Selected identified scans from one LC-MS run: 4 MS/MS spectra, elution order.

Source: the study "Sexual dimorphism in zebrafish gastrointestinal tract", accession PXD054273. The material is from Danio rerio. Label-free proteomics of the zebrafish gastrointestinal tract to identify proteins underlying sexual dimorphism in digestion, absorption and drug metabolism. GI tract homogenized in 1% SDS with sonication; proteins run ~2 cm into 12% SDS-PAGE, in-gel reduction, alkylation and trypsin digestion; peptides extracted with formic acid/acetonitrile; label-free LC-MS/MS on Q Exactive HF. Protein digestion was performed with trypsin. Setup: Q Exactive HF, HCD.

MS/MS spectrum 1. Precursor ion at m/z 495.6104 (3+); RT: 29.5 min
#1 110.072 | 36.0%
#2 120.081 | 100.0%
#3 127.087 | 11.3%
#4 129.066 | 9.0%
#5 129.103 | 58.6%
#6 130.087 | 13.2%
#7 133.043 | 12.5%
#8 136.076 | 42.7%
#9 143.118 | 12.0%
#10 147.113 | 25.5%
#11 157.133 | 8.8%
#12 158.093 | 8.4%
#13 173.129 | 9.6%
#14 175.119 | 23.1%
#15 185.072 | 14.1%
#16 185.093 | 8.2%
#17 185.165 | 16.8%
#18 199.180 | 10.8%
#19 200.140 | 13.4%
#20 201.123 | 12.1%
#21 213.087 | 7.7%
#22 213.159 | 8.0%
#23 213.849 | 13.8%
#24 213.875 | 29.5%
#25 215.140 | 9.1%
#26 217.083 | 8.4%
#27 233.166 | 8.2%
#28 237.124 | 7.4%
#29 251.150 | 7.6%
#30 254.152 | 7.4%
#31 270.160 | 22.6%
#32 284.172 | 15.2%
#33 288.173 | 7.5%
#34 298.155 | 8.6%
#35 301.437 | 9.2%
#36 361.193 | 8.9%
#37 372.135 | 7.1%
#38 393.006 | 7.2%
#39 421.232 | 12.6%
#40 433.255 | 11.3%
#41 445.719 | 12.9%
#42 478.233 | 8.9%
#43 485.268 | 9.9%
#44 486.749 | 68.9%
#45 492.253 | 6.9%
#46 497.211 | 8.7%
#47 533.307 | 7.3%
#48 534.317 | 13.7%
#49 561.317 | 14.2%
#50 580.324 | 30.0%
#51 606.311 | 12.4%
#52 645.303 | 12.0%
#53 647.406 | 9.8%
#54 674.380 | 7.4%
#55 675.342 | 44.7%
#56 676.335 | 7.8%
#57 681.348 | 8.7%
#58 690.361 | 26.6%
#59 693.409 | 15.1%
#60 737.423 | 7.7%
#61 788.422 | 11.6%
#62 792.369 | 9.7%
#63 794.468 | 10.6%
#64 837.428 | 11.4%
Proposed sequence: RLYQEFLLHHK at M+1
Certainty: 0.99
Modifications: none
Theoretical neutral mass: 1482.8096 Da
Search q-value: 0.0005
Observed mass: 1483.809 Da (M+1 peak)
Ion assignments:
#1 110.072 | 36.0% "immonium H"
#2 120.081 | 100.0% "immonium F"
#3 127.087 | 11.3% "b2-NH3²⁺"
#4 129.066 | 9.0% "none"
#5 129.103 | 58.6% "y1-H2O"
#6 130.087 | 13.2% "y1-NH3"
#7 133.043 | 12.5% "none"
#8 136.076 | 42.7% "immonium Y"
#9 143.118 | 12.0% "none"
#10 147.113 | 25.5% "y1"
#11 157.133 | 8.8% "none"
#12 158.093 | 8.4% "none"
#13 173.129 | 9.6% "none"
#14 175.119 | 23.1% "none"
#15 185.072 | 14.1% "none"
#16 185.093 | 8.2% "none"
#17 185.165 | 16.8% "none"
#18 199.180 | 10.8% "none"
#19 200.140 | 13.4% "none"
#20 201.123 | 12.1% "none"
#21 213.087 | 7.7% "none"
#22 213.159 | 8.0% "none"
#23 213.849 | 13.8% "none"
#24 213.875 | 29.5% "none"
#25 215.140 | 9.1% "none"
#26 217.083 | 8.4% "none"
#27 233.166 | 8.2% "none"
#28 237.124 | 7.4% "none"
#29 251.150 | 7.6% "none"
#30 254.152 | 7.4% "none"
#31 270.160 | 22.6% "none"
#32 284.172 | 15.2% "y2"
#33 288.173 | 7.5% "none"
#34 298.155 | 8.6% "none"
#35 301.437 | 9.2% "none"
#36 361.193 | 8.9% "none"
#37 372.135 | 7.1% "none"
#38 393.006 | 7.2% "none"
#39 421.232 | 12.6% "y3"
#40 433.255 | 11.3% "b3"
#41 445.719 | 12.9% "none"
#42 478.233 | 8.9% "none"
#43 485.268 | 9.9% "none"
#44 486.749 | 68.9% "none"
#45 492.253 | 6.9% "none"
#46 497.211 | 8.7% "none"
#47 533.307 | 7.3% "none"
#48 534.317 | 13.7% "y4"
#49 561.317 | 14.2% "b4"
#50 580.324 | 30.0% "none"
#51 606.311 | 12.4% "none"
#52 645.303 | 12.0% "none"
#53 647.406 | 9.8% "y5"
#54 674.380 | 7.4% "none"
#55 675.342 | 44.7% "none"
#56 676.335 | 7.8% "none"
#57 681.348 | 8.7% "none"
#58 690.361 | 26.6% "b5"
#59 693.409 | 15.1% "none"
#60 737.423 | 7.7% "none"
#61 788.422 | 11.6% "none"
#62 792.369 | 9.7% "none"
#63 794.468 | 10.6% "y6"
#64 837.428 | 11.4% "b6"

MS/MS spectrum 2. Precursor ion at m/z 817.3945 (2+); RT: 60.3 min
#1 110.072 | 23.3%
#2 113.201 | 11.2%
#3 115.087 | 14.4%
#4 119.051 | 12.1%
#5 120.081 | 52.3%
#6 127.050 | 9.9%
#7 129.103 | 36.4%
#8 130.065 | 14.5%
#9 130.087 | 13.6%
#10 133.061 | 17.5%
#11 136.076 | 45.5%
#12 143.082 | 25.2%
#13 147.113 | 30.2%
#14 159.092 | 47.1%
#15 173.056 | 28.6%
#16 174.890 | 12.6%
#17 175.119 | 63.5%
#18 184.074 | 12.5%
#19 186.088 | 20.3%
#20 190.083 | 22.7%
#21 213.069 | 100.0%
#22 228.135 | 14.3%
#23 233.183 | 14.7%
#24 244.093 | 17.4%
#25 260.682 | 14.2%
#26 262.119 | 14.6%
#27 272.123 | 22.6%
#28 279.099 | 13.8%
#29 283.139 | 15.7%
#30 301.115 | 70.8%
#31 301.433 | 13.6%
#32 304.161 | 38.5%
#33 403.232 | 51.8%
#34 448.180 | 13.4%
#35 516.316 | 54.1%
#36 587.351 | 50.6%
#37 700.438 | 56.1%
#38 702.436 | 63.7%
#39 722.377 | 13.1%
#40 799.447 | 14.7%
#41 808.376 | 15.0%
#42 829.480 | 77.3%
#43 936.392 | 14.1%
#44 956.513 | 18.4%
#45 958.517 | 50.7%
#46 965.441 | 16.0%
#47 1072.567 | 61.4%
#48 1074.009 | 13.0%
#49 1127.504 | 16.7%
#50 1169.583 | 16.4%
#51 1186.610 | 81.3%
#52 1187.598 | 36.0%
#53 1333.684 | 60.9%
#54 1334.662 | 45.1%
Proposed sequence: N(deam)GQFNNEELALVER
Certainty: 0.98
Modifications: deamidation on N1
Theoretical neutral mass: 1632.7744 Da
Precursor error: +0.1 ppm
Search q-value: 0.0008
Observed mass: 1632.774 Da
Ion assignments:
#1 110.072 | 23.3% "none"
#2 113.201 | 11.2% "none"
#3 115.087 | 14.4% "none"
#4 119.051 | 12.1% "none"
#5 120.081 | 52.3% "immonium F"
#6 127.050 | 9.9% "none"
#7 129.103 | 36.4% "none"
#8 130.065 | 14.5% "none"
#9 130.087 | 13.6% "none"
#10 133.061 | 17.5% "none"
#11 136.076 | 45.5% "none"
#12 143.082 | 25.2% "none"
#13 147.113 | 30.2% "none"
#14 159.092 | 47.1% "none"
#15 173.056 | 28.6% "b2"
#16 174.890 | 12.6% "none"
#17 175.119 | 63.5% "y1"
#18 184.074 | 12.5% "none"
#19 186.088 | 20.3% "int GQ"
#20 190.083 | 22.7% "none"
#21 213.069 | 100.0% "none"
#22 228.135 | 14.3% "none"
#23 233.183 | 14.7% "none"
#24 244.093 | 17.4% "int NE"
#25 260.682 | 14.2% "none"
#26 262.119 | 14.6% "int FN"
#27 272.123 | 22.6% "none"
#28 279.099 | 13.8% "none"
#29 283.139 | 15.7% "none"
#30 301.115 | 70.8% "b3"
#31 301.433 | 13.6% "none"
#32 304.161 | 38.5% "y2"
#33 403.232 | 51.8% "y3"
#34 448.180 | 13.4% "b4"
#35 516.316 | 54.1% "y4"
#36 587.351 | 50.6% "y5"
#37 700.438 | 56.1% "y6"
#38 702.436 | 63.7% "none"
#39 722.377 | 13.1% "none"
#40 799.447 | 14.7% "none"
#41 808.376 | 15.0% "none"
#42 829.480 | 77.3% "y7"
#43 936.392 | 14.1% "none"
#44 956.513 | 18.4% "none"
#45 958.517 | 50.7% "y8"
#46 965.441 | 16.0% "none"
#47 1072.567 | 61.4% "y9"
#48 1074.009 | 13.0% "none"
#49 1127.504 | 16.7% "none"
#50 1169.583 | 16.4% "y10-NH3"
#51 1186.610 | 81.3% "y10"
#52 1187.598 | 36.0% "none"
#53 1333.684 | 60.9% "y11"
#54 1334.662 | 45.1% "none"

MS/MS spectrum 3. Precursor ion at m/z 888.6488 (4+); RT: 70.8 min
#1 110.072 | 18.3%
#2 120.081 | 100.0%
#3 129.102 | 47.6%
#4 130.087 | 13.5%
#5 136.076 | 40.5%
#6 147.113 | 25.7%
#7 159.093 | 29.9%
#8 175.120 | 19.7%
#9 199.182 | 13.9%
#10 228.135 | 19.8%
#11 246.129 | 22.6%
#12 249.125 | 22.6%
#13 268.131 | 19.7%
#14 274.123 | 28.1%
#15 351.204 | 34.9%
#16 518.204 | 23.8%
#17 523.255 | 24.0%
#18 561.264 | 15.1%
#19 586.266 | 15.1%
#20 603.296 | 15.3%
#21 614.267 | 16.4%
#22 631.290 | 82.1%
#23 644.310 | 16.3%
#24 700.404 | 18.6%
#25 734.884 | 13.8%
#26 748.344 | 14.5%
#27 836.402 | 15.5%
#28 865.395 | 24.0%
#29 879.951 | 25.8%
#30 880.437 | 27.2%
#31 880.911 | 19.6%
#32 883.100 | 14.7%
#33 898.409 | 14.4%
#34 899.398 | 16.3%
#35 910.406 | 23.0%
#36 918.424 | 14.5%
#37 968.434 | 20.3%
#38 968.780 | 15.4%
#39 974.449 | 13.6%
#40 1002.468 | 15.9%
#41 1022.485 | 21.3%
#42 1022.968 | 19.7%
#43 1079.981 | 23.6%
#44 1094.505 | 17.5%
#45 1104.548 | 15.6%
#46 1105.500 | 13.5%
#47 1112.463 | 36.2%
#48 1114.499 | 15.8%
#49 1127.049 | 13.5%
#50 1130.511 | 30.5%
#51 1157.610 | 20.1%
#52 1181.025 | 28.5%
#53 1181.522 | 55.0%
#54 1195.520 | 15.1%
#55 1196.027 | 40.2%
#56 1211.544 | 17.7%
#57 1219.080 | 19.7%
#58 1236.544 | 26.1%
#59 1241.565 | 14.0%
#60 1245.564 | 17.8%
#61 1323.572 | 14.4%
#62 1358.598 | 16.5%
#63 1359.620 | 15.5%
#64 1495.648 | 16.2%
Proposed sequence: LC(cam)GSNVPSTFQTTDNSLYAHFVSDGSNEGN(deam)GFK
Certainty: 0.85
Modifications: carbamidomethylation on C2 and deamidation on N30
Theoretical neutral mass: 3550.5583 Da
Precursor error: +2.2 ppm
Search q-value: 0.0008
Observed mass: 3550.566 Da
Ion assignments:
#1 110.072 | 18.3% "immonium H"
#2 120.081 | 100.0% "immonium F"
#3 129.102 | 47.6% "y1-H2O"
#4 130.087 | 13.5% "y1-NH3"
#5 136.076 | 40.5% "immonium Y"
#6 147.113 | 25.7% "y1"
#7 159.093 | 29.9% "none"
#8 175.120 | 19.7% "none"
#9 199.182 | 13.9% "none"
#10 228.135 | 19.8% "none"
#11 246.129 | 22.6% "a2"
#12 249.125 | 22.6% "int TF"
#13 268.131 | 19.7% "none"
#14 274.123 | 28.1% "b2"
#15 351.204 | 34.9% "y3"
#16 518.204 | 23.8% "none"
#17 523.255 | 24.0% "y5"
#18 561.264 | 15.1% "none"
#19 586.266 | 15.1% "none"
#20 603.296 | 15.3% "a6"
#21 614.267 | 16.4% "b6-NH3"
#22 631.290 | 82.1% "b6"
#23 644.310 | 16.3% "none"
#24 700.404 | 18.6% "none"
#25 734.884 | 13.8% "none"
#26 748.344 | 14.5% "y14²⁺"
#27 836.402 | 15.5% "none"
#28 865.395 | 24.0% "y16²⁺"
#29 879.951 | 25.8% "none"
#30 880.437 | 27.2% "none"
#31 880.911 | 19.6% "none"
#32 883.100 | 14.7% "none"
#33 898.409 | 14.4% "b9-H2O"
#34 899.398 | 16.3% "b9-NH3"
#35 910.406 | 23.0% "y9"
#36 918.424 | 14.5% "none"
#37 968.434 | 20.3% "none"
#38 968.780 | 15.4% "none"
#39 974.449 | 13.6% "y27³⁺"
#40 1002.468 | 15.9% "none"
#41 1022.485 | 21.3% "none"
#42 1022.968 | 19.7% "none"
#43 1079.981 | 23.6% "y20²⁺"
#44 1094.505 | 17.5% "none"
#45 1104.548 | 15.6% "none"
#46 1105.500 | 13.5% "none"
#47 1112.463 | 36.2% "y11"
#48 1114.499 | 15.8% "none"
#49 1127.049 | 13.5% "none"
#50 1130.511 | 30.5% "y21²⁺"
#51 1157.610 | 20.1% "none"
#52 1181.025 | 28.5% "y22²⁺"
#53 1181.522 | 55.0% "y22²⁺ isotope"
#54 1195.520 | 15.1% "none"
#55 1196.027 | 40.2% "none"
#56 1211.544 | 17.7% "b22-H2O²⁺"
#57 1219.080 | 19.7% "none"
#58 1236.544 | 26.1% "y23-NH3²⁺"
#59 1241.565 | 14.0% "none"
#60 1245.564 | 17.8% "none"
#61 1323.572 | 14.4% "none"
#62 1358.598 | 16.5% "y13"
#63 1359.620 | 15.5% "none"
#64 1495.648 | 16.2% "y14"

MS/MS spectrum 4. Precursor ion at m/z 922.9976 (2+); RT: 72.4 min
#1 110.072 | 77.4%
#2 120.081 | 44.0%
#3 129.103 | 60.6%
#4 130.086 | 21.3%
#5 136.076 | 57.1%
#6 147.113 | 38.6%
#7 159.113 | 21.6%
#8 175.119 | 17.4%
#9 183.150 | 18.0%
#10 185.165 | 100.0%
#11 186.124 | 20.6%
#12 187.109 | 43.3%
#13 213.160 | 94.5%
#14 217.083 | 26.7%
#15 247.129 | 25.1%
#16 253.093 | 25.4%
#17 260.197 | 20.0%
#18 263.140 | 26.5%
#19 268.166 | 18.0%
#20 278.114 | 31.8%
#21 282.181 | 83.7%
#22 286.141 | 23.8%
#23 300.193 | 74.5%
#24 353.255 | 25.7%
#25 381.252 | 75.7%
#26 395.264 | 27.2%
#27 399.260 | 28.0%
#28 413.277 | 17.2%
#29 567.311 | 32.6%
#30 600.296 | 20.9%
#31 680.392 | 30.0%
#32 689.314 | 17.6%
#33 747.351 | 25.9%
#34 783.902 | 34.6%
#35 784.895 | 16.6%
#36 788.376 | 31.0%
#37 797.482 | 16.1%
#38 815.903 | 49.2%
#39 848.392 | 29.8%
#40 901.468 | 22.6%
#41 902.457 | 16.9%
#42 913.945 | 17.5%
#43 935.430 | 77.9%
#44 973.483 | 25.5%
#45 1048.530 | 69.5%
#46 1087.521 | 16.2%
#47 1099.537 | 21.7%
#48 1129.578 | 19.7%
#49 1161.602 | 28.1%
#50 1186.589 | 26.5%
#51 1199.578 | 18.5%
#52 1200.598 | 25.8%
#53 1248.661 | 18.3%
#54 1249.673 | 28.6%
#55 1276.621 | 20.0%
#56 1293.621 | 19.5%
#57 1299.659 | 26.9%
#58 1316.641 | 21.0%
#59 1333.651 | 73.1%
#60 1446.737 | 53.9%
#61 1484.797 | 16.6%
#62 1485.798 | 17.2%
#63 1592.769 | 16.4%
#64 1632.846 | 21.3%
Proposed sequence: LVSVLGDLLSTKEENVE
Certainty: 0.99
Modifications: none
Theoretical neutral mass: 1843.9779 Da
Precursor error: +1.5 ppm
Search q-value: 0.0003
Observed mass: 1843.981 Da
Ion assignments:
#1 110.072 | 77.4% "none"
#2 120.081 | 44.0% "none"
#3 129.103 | 60.6% "none"
#4 130.086 | 21.3% "none"
#5 136.076 | 57.1% "none"
#6 147.113 | 38.6% "none"
#7 159.113 | 21.6% "int VS-CO"
#8 175.119 | 17.4% "none"
#9 183.150 | 18.0% "none"
#10 185.165 | 100.0% "a2"
#11 186.124 | 20.6% "none"
#12 187.109 | 43.3% "int VS"
#13 213.160 | 94.5% "b2"
#14 217.083 | 26.7% "none"
#15 247.129 | 25.1% "y2"
#16 253.093 | 25.4% "none"
#17 260.197 | 20.0% "none"
#18 263.140 | 26.5% "none"
#19 268.166 | 18.0% "none"
#20 278.114 | 31.8% "none"
#21 282.181 | 83.7% "b3-H2O"
#22 286.141 | 23.8% "int LGD"
#23 300.193 | 74.5% "b3"
#24 353.255 | 25.7% "none"
#25 381.252 | 75.7% "b4-H2O"
#26 395.264 | 27.2% "none"
#27 399.260 | 28.0% "b4"
#28 413.277 | 17.2% "none"
#29 567.311 | 32.6% "none"
#30 600.296 | 20.9% "none"
#31 680.392 | 30.0% "none"
#32 689.314 | 17.6% "none"
#33 747.351 | 25.9% "y6"
#34 783.902 | 34.6% "none"
#35 784.895 | 16.6% "none"
#36 788.376 | 31.0% "none"
#37 797.482 | 16.1% "b8"
#38 815.903 | 49.2% "none"
#39 848.392 | 29.8% "y7"
#40 901.468 | 22.6% "none"
#41 902.457 | 16.9% "none"
#42 913.945 | 17.5% "none"
#43 935.430 | 77.9% "y8"
#44 973.483 | 25.5% "none"
#45 1048.530 | 69.5% "y9"
#46 1087.521 | 16.2% "none"
#47 1099.537 | 21.7% "none"
#48 1129.578 | 19.7% "none"
#49 1161.602 | 28.1% "y10"
#50 1186.589 | 26.5% "none"
#51 1199.578 | 18.5% "none"
#52 1200.598 | 25.8% "none"
#53 1248.661 | 18.3% "none"
#54 1249.673 | 28.6% "none"
#55 1276.621 | 20.0% "y11"
#56 1293.621 | 19.5% "none"
#57 1299.659 | 26.9% "none"
#58 1316.641 | 21.0% "y12-NH3"
#59 1333.651 | 73.1% "y12"
#60 1446.737 | 53.9% "y13"
#61 1484.797 | 16.6% "b14"
#62 1485.798 | 17.2% "b14 isotope"
#63 1592.769 | 16.4% "none"
#64 1632.846 | 21.3% "y15"